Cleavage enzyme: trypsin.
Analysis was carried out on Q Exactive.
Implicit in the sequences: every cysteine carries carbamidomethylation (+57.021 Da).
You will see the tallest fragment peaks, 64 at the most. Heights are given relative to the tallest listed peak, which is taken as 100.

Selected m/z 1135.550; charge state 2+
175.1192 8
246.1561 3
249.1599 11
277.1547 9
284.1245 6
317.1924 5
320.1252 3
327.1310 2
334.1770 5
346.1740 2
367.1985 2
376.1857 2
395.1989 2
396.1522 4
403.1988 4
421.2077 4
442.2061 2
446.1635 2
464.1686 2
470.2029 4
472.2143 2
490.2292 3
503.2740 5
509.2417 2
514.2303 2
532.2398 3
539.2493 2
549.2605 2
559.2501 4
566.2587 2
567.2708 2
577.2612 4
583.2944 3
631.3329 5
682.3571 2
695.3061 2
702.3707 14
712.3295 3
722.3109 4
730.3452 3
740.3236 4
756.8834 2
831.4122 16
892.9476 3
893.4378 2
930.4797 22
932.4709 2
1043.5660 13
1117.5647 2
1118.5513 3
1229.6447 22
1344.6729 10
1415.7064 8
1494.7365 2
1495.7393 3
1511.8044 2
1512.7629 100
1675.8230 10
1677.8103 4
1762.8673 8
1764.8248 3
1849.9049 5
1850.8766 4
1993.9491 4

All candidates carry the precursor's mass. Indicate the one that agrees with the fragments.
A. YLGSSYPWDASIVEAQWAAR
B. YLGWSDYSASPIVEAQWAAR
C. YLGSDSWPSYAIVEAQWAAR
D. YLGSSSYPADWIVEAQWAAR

Option D. Matched b and y ions per candidate: 15 for A, 13 for B, 14 for C and 21 for D.

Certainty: 0.99
Marked peaks: y1 at 175.1192 | y2 at 246.1561 | y3 at 317.1924 | y4 at 503.2740 | y5 at 631.3329 | y6 at 702.3707 | y7 at 831.4122 | y8 at 930.4797 | y9 at 1043.5660 | y10 at 1229.6447 | y11 at 1344.6729 | y12 at 1415.7064 | y13 at 1512.7629 | y13++ at 756.8834 | y14 at 1675.8230 | y15 at 1762.8673 | y16 at 1849.9049 | y18 at 1993.9491 | b2 at 277.1547 | b3 at 334.1770 | b4 at 421.2077 | y13-H2O at 1494.7365 | y13-NH3 at 1495.7393 | b4-H2O at 403.1988 | b5-H2O at 490.2292 | b6-H2O at 577.2612 | b7-H2O at 740.3236 | a2 at 249.1599 | internal PAD at 284.1245 | internal PADW at 470.2029 | internal PADWIV at 682.3571